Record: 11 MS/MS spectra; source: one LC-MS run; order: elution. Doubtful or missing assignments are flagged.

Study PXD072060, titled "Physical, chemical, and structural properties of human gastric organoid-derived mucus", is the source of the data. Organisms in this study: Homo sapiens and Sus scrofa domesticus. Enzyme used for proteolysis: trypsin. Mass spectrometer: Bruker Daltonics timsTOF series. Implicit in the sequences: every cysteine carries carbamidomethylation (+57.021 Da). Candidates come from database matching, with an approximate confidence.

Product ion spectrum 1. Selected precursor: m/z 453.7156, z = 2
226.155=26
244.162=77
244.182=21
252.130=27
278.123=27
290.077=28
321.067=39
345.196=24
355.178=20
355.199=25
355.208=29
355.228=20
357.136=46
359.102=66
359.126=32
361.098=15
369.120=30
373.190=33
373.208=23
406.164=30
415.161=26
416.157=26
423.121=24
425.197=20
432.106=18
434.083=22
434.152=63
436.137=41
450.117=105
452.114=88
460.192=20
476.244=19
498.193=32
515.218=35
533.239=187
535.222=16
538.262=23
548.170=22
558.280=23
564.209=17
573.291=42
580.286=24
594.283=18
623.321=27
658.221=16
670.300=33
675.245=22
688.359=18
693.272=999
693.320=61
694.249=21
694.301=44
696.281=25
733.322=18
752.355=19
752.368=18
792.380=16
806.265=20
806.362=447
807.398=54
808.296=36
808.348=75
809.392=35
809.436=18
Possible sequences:
1) VLCCEPK isolated at M+1 99%
Formula: C37H64N10O12S2
Theoretical neutral mass: 904.4147 Da
Bond coverage: 5 of 6
Precursor neutral mass: 905.417 Da (M+1 peak)
Fragment matches:
y2-H2O	226.155
y2	244.162
internal-CC	321.067
a3	345.196
b3-H2O	355.178
y3-H2O	355.199
b3	373.190
y3	373.208
internal-LCC	434.152
b4-H2O	515.218
y4	533.239
y5	693.272
y6	806.362

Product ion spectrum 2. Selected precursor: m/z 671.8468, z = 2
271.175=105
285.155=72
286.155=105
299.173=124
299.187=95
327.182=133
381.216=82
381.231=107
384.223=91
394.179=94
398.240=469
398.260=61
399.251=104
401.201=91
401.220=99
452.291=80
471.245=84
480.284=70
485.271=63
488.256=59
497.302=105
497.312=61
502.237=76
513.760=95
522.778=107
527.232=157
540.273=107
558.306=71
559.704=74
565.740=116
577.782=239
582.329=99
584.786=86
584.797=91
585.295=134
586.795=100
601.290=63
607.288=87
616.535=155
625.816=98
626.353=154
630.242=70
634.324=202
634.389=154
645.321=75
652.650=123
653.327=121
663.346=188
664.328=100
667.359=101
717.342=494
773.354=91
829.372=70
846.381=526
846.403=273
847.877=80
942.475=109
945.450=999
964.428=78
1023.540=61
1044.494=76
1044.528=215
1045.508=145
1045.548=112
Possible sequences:
1) LGQVVECRPEVG 99%
Formula: C56H95N17O19S
Theoretical neutral mass: 1341.6711 Da
Bond coverage: 8 of 11
Precursor neutral mass: 1341.679 Da
Fragment matches:
a3	271.175
internal-GQV	285.155
b3	299.173
b4-NH3	381.216
internal-GQVV	384.223
b4	398.240
y4	401.201
b5-NH3	480.284
b5	497.312
y9-H2O^2	513.760
y5-NH3	540.273
y10-H2O^2	577.782
b10^2	584.797
y10^2	586.795
b11-NH3^2	625.816
b6	626.353
b11^2	634.324
y6	717.342
y7	846.381
b8	942.475
y8	945.450
y9	1044.528

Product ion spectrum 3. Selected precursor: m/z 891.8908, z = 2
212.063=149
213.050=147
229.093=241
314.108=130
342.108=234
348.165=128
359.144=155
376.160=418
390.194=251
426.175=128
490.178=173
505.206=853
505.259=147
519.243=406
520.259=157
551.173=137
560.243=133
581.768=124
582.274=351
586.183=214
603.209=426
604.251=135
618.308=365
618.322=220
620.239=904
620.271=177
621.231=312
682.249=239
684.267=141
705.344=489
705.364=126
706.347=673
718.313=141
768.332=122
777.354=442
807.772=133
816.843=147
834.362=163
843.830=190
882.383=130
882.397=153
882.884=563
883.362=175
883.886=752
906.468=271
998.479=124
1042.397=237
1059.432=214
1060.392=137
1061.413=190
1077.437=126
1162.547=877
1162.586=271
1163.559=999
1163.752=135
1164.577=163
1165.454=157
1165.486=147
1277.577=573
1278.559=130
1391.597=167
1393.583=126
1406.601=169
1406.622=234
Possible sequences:
1) NNFEDPCSLSVENEK isolated at M+1 99%
Formula: C73H112N20O30S
Theoretical neutral mass: 1780.7574 Da
Bond coverage: 9 of 14
Precursor neutral mass: 1781.767 Da (M+1 peak)
Fragment matches:
b2-NH3	212.063
b2	229.093
a3	348.165
b3	376.160
y3	390.194
b4	505.206
y4	519.243
y10^2	581.768
y10^2 M+1	582.274
b5-NH3	603.209
y5	618.308
b5	620.239
y6	705.344
y6 M+1	706.347
y13-H2O^2	768.332
y13^2	777.354
y14^2	834.362
parent-H2O^2	882.383
parent-NH3^2	882.884
b9-H2O	1059.432
b9-NH3	1060.392
b9	1077.437
y10	1162.547
y10 M+1	1163.559
y11	1277.577
y12	1406.601

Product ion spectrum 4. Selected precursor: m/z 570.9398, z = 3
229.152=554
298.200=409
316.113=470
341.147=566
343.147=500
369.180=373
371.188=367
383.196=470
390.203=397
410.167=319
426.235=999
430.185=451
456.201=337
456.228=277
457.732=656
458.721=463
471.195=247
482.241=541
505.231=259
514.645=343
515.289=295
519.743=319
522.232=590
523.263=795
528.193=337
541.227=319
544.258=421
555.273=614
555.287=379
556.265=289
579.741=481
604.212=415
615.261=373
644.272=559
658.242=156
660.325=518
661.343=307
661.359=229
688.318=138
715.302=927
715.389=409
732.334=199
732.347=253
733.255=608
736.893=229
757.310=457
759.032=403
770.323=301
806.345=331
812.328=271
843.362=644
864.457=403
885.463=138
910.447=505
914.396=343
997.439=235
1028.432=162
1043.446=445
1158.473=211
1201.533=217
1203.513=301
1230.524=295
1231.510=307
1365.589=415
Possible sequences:
1) APSAVECQAEDAPGVPL 99%
Formula: C72H115N19O27S
Theoretical neutral mass: 1709.7931 Da
Bond coverage: 8 of 16
Precursor neutral mass: 1709.798 Da
Fragment matches:
y2	229.152
internal-AED	316.113
b5	426.235
b6	555.273
b7	715.302
b8	843.362
b9	914.396
b10	1043.446
b11	1158.473
b14-H2O	1365.589

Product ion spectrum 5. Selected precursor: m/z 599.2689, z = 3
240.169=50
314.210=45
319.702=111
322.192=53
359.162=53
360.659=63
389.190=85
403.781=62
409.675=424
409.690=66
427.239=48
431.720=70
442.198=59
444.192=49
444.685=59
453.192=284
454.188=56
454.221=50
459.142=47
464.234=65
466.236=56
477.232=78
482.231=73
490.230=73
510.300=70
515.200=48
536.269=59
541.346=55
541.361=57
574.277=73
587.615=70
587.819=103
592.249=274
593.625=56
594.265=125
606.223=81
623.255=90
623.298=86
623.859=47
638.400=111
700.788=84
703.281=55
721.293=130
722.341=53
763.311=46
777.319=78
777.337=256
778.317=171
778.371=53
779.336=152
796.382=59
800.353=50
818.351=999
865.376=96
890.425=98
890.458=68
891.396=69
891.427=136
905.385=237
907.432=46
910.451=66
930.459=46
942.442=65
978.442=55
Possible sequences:
1) KNCGYPGISPEDCAAR isolated at M+1 90%
2) KN[+0.9840]CGYPGISPEDCAAR 10%
The extra dalton could be deamidation or an isotope peak.
Formula: C73H115N23O26S2
Theoretical neutral mass: 1793.7825 Da
Bond coverage: 8 of 15
Source protein: Trefoil factor 2 (TFF2, A0A8D1EDB7)
Position in protein: 125-140
Precursor neutral mass: 1794.785 Da (M+1 peak)
Fragment matches for the first candidate:
b6^2	360.659
y7^2	409.675
y8-H2O^2	444.192
y8-NH3^2	444.685
y8^2	453.192
y4	477.232
y5	592.249
b5-NH3	606.223
b5	623.255
b6-NH3	703.281
y6	721.293
b7	777.337
y7	818.351
b8	890.425
b8 M+1	891.427
y8	905.385

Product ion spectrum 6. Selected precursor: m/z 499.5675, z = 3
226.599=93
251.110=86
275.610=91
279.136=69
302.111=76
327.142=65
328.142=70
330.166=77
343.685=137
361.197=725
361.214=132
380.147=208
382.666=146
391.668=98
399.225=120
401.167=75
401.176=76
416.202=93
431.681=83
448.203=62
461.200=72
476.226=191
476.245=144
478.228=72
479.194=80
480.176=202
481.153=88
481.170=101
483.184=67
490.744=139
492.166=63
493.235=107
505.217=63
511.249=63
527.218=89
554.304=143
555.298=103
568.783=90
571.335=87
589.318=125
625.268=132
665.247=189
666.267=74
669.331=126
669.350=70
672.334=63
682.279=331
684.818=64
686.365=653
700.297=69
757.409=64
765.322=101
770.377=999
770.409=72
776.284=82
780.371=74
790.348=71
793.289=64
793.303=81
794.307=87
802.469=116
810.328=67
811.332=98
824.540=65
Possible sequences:
1) QCAHAGGQPLDWR isolated at M+1 98%
Formula: C63H94N22O19S
Theoretical neutral mass: 1494.6786 Da
Bond coverage: 6 of 12
Precursor neutral mass: 1495.681 Da (M+1 peak)
Fragment matches:
b5-H2O^2	275.610
y5^2	343.685
y2	361.197
y3	476.226
parent-H2O^3	493.235
y10^2	568.783
y4	589.318
b7-NH3	665.247
y5-NH3	669.331
b7	682.279
y5	686.365
b8-NH3	793.303
b8-NH3 M+1	794.307
b8	810.328
b8 M+1	811.332

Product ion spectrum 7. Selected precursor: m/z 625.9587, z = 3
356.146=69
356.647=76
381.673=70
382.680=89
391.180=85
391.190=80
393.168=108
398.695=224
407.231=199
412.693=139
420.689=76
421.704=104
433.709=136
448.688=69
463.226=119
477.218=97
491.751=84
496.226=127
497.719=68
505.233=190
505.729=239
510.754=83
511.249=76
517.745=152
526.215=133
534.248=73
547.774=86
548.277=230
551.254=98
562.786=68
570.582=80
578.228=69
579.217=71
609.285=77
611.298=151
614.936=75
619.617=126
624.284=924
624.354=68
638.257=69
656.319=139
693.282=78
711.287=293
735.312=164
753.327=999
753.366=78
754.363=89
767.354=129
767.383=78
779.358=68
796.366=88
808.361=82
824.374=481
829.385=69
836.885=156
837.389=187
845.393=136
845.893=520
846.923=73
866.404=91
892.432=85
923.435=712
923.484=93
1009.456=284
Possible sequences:
1) GQCLHDIQGLEGCYPK isolated at M+1 99%
Formula: C79H123N23O26S2
Theoretical neutral mass: 1873.8451 Da
Bond coverage: 8 of 15
Precursor neutral mass: 1874.854 Da (M+1 peak)
Fragment matches:
b6^2	356.146
b6^2 M+1	356.647
y3	407.231
b7^2	412.693
y7^2	433.709
b9-H2O^2	496.226
b9^2	505.233
parent-H2O^3	619.617
y5	624.284
b6-H2O	693.282
b6	711.287
y6-H2O	735.312
y6	753.327
b7	824.374
y14-NH3^2	836.885
y14-NH3^2 M+1	837.389
y14^2	845.393
y14^2 M+1	845.893
y7	866.404
y8	923.435
b9	1009.456

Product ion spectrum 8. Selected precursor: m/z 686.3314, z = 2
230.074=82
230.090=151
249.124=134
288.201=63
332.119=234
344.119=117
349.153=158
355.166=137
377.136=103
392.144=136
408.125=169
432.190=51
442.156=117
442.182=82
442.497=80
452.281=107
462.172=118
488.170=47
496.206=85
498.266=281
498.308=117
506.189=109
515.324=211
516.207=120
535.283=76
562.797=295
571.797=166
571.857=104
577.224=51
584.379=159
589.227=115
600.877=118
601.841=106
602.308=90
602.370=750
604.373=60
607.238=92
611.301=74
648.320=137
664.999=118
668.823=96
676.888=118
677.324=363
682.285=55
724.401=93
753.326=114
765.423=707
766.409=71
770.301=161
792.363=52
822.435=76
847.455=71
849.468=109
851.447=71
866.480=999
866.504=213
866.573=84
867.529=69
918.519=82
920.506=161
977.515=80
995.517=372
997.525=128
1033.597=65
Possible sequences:
1) GGDFETYSNILR 99%
Formula: C60H90N16O21
Theoretical neutral mass: 1370.6466 Da
Bond coverage: 7 of 11
Precursor neutral mass: 1370.648 Da
Fragment matches:
b3	230.074
y2	288.201
internal-DFE	392.144
b5-H2O	488.170
y8^2	498.266
y4-NH3	498.308
b5	506.189
y4	515.324
y9-H2O^2	562.797
y9^2	571.797
b6-H2O	589.227
y5	602.370
b6	607.238
parent-H2O^2	677.324
y6	765.423
b7	770.301
y7	866.480
y8-H2O	977.515
y8	995.517

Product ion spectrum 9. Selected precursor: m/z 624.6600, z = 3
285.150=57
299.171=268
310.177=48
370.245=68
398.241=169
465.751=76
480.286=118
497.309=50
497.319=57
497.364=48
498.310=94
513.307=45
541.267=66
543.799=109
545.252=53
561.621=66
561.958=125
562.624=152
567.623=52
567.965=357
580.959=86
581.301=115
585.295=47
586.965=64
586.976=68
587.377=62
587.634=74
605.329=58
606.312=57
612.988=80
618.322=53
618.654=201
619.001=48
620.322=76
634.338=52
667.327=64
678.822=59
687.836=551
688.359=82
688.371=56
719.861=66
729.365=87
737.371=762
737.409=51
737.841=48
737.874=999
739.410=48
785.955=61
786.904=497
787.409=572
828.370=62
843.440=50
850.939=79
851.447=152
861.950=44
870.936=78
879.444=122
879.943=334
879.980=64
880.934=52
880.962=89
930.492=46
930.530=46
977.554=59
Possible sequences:
1) LGQVVECRPEVGLVCR isolated at M+1 90%
Formula: C78H135N25O24S2
Theoretical neutral mass: 1869.9553 Da
Bond coverage: 5 of 15
Precursor neutral mass: 1870.958 Da (M+1 peak)
Fragment matches:
b3	299.171
a4	370.245
b4	398.241
b5-NH3	480.286
b5	497.309
internal-VECR	545.252
y14^3	567.623
parent-H2O^3	618.322
parent-NH3^3	618.654
y11^2	687.836
y12^2	737.371
y12^2 M+1	737.874
y13^2	786.904
y13^2 M+1	787.409
y14^2	850.939
y14^2 M+1	851.447
y15-NH3^2	870.936
y15^2	879.444
y15^2 M+1	879.943

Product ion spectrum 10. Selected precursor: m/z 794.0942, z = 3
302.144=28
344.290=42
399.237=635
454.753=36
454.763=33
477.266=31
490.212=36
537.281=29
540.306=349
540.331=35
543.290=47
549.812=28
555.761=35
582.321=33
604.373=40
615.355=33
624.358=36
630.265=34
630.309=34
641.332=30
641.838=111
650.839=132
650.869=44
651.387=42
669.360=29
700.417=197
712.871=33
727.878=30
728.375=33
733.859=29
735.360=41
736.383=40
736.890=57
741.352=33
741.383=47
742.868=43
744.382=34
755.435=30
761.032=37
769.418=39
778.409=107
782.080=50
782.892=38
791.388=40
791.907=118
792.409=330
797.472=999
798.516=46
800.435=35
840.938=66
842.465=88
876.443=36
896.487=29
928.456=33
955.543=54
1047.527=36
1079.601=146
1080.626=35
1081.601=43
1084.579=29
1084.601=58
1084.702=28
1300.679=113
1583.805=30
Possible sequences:
1) LSEGKVEVIETDPGQPPPFAIR isolated at M+1 90%
Formula: C107H171N27O34
Theoretical neutral mass: 2378.2482 Da
Bond coverage: 7 of 21
Source protein: VWFD domain-containing protein (A0A8D1EZB9)
Position in protein: 917-938
Precursor neutral mass: 2379.261 Da (M+1 peak)
Fragment matches:
y7^2	399.237
y8-NH3^2	454.753
y10^2	540.306
b12-H2O^2	641.838
b12^2	650.839
y6	700.417
y13^2	712.871
b14^2	727.878
b14^2 M+1	728.375
y14^2	769.418
b15-H2O^2	782.892
b15^2	791.907
b15^2 M+1	792.409
y7	797.472
b8	842.465
b9	955.543
y10	1079.601
b10	1084.579
b12	1300.679

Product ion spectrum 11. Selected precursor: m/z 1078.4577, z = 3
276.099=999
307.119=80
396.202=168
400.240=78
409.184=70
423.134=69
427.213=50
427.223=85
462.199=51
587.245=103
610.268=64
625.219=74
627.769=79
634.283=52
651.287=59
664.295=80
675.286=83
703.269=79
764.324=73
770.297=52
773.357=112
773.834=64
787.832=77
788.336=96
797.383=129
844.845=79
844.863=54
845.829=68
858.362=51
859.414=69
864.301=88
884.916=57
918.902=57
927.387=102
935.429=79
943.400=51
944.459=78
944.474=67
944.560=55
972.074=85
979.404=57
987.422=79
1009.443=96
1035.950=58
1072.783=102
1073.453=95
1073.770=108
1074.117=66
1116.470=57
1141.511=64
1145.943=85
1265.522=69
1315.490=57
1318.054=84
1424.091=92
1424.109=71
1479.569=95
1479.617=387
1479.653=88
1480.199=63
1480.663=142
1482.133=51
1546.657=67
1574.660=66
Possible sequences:
1) TPDICPLFCDYYNPQGQCEWHYLPC 80%
Precursor neutral mass: 3232.351 Da
Fragment matches:
y2	276.099
internal-FCD	423.134
b4	427.223
b5	587.245
y10^2	675.286
y12^2	787.832
y12^2 M+1	788.336
b7	797.383
y13^2	844.845
b8	944.459
parent-NH3^3	1072.783
b23^2	1479.617
y12	1574.660